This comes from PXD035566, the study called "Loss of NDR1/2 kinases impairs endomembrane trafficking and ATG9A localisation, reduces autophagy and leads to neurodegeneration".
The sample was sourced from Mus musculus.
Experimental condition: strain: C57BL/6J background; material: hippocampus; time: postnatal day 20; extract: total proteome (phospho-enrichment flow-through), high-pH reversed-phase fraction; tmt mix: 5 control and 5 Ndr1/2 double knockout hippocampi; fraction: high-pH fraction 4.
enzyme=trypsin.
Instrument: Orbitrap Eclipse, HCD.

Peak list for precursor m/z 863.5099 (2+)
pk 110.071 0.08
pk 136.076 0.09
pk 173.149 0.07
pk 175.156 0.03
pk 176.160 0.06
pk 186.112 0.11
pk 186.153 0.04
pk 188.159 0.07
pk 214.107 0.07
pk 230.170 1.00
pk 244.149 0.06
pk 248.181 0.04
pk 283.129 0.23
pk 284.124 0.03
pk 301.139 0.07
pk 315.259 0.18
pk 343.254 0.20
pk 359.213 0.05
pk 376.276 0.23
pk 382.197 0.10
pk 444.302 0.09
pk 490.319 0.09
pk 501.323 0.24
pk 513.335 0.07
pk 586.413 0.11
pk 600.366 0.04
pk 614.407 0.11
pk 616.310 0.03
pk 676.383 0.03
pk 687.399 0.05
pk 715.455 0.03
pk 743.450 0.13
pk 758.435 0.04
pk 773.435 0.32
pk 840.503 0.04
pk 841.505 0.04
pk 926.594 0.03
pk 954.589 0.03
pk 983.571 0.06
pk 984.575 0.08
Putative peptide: (+229.16)-ITGIEPLPGENK(+229.16)
Confidence: 99%
Elemental formula: C72[13C]8H134N16[15N]2O23 | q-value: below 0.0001 | Protein: WD repeat-containing protein 44 (Wdr44, Q6NVE8) | Species: Mus musculus | Observed mass: 1725.005 Da | Residues whose order the peaks leave open: G9-E10
Annotation: {"cleaved tag": 230.170, "int. PGE": 284.124, "a1": 315.259, "b1": 343.254, "y1": 376.276, "b2": 444.302, "y2": 490.319, "b3": 501.323, "a4": 586.413, "b4": 614.407, "y4": 676.383, "a5": 715.455, "b5": 743.450, "y5": 773.435, "b6": 840.503, "b6 isotope": 841.505, "y7": 983.571}